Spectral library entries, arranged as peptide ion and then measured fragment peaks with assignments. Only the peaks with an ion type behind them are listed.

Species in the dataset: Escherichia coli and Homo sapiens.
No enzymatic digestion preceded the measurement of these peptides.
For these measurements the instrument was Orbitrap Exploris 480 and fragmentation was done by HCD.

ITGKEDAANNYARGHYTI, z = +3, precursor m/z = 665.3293
110.071	25	immonium H
132.102	9	y1
136.076	100	immonium Y
186.124	38	int. GK
187.144	57	a2
197.129	8	b2-H2O
215.139	32	b2
233.150	48	y2
237.123	12	int. YT-CO
265.118	18	int. YT
287.172	9	int. TGK
529.299	7	b5
593.953	9	y16^3
627.636	21	y17^3
644.329	9	b6
659.327	16	p-H2O^3
675.834	7	y12^2
715.366	8	b7
731.360	7	b14^2
733.343	10	y13^2
746.393	9	y6
788.863	13	y14-H2O^2
790.885	8	b15-H2O^2
791.374	16	b15-NH3^2
797.867	19	y14^2
799.887	76	b15^2
817.432	26	y7
853.401	7	y15-NH3^2
861.911	8	y15^2
872.909	8	b16-NH3^2
881.419	28	b16^2
890.426	36	y16^2
900.445	7	b9
923.430	6	b17-NH3^2
931.948	11	b17^2
932.431	11	y17-NH3^2
940.949	22	y17^2
980.493	13	y8
1094.539	10	y9
1208.576	11	y10
1279.623	8	y11
Est. probability: 99%

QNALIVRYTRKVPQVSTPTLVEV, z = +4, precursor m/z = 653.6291
118.086	19	y1
136.076	10	immonium Y
171.113	10	int. TP-CO
181.097	16	int. TP-H2O
185.165	5	int. IV-CO
199.108	8	int. TP
213.160	3	int. IV
226.083	3	b2-NH3
226.119	13	int. PQ
229.118	100	y2-H2O
243.108	5	b2
247.129	12	y2
684.733	4	b18^3
718.412	12	b19^3
721.933	4	b12^2
756.104	4	b20^3
834.491	4	b14^2
875.504	3	b15-NH3^2
884.023	8	b15^2
918.544	4	b16-H2O^2
919.035	7	b16-NH3^2
927.541	8	b16^2
969.057	17	b17-H2O^2
969.559	22	b17-NH3^2
978.065	27	b17^2
1059.610	5	b9
1068.116	45	b19-H2O^2
1077.122	33	b19^2
1125.148	3	b20-NH3^2
1133.661	35	b20^2
Est. probability: 99%

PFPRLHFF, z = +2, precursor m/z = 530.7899
110.071	4	immonium H
120.081	39	immonium F
166.086	4	y1
217.134	63	a2
245.128	13	b2
251.150	1	int. LH
254.162	3	int. PR
285.134	2	int. HF
313.155	10	y2
374.716	14	b6^2
408.729	5	y6^2
448.251	6	b7^2
450.213	2	y3
482.263	3	y7^2
498.282	3	b4
504.306	7	int. PRLH
611.365	3	b5
651.373	8	int. PRLHF
719.402	2	y5
720.428	9	a6
731.405	1	b6-NH3
748.425	29	b6
799.428	6	y6-NH3
816.451	100	y6
946.501	1	y7-NH3
963.520	20	y7
Est. probability: 99%

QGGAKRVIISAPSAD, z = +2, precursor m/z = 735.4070
131.082	2	int. SA-CO
134.045	2	y1
157.097	6	int. PS-CO
159.077	5	int. SA
167.081	5	int. PS-H2O
169.097	2	int. AP
185.092	22	int. PS
186.089	2	b2
205.082	7	y2
238.119	12	int. SAP-H2O
256.129	13	int. SAP
292.114	7	y3
314.145	1	b4
327.166	2	int. APSA
371.156	9	y4-H2O
389.167	100	y4
453.287	2	b9-H2O^2
453.780	3	b9-NH3^2
460.204	12	y5
496.805	2	b10-H2O^2
532.323	10	b11-H2O^2
541.327	7	b11^2
547.234	3	y6
580.849	6	b12-H2O^2
581.344	7	b12-NH3^2
589.853	6	b12^2
598.344	2	b6
624.365	11	b13-H2O^2
633.370	10	b13^2
659.884	10	b14-H2O^2
668.888	7	b14^2
671.382	2	y14^2
697.409	3	b7
726.403	27	p-H2O^2
726.898	31	p-NH3^2
782.497	3	a8
793.467	3	b8-NH3
810.494	10	b8
895.582	7	a9
905.570	2	b9-H2O
906.554	7	b9-NH3
923.579	22	b9
982.620	2	a10
992.599	6	b10-H2O
1010.610	12	b10
1028.579	3	y10
1053.653	33	a11
1063.639	10	b11-H2O
1064.624	24	b11-NH3
1081.648	88	b11
1156.672	2	y11
1265.734	3	b13
1284.725	2	y13
Est. probability: 99%